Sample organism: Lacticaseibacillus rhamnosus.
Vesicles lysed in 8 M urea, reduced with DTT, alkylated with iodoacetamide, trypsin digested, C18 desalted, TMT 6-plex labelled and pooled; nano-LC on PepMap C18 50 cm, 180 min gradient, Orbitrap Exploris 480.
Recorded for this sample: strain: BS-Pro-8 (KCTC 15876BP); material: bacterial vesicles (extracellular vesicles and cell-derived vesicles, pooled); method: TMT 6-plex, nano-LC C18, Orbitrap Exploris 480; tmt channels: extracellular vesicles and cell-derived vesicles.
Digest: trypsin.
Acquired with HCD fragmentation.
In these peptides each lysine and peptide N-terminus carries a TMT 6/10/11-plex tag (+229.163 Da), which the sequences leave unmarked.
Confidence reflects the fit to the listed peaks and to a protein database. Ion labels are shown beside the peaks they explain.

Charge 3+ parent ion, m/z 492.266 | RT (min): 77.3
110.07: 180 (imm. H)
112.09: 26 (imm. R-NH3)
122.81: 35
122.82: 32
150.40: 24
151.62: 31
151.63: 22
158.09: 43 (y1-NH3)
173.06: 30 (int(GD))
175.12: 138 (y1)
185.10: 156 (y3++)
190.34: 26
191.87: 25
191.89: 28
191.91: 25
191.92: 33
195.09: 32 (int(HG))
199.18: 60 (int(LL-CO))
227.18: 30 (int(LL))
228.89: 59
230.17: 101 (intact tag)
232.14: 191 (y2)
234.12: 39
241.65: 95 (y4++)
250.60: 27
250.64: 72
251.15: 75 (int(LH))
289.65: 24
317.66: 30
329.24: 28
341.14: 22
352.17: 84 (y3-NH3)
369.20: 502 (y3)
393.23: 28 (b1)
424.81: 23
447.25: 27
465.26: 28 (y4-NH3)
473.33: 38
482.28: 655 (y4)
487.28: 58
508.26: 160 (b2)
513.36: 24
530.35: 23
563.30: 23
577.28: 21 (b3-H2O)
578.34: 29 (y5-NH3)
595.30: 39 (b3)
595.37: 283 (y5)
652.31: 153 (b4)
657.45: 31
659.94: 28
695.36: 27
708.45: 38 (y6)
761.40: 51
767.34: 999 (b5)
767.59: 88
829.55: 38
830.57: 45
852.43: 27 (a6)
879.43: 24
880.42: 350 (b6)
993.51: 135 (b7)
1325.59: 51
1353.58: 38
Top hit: YDSGDLLLHGR (prob. 0.99)
Formula: C62[13C]4H104N17[15N]O20
Explained intensity: 79%
Neutral mass: 1473.776 Da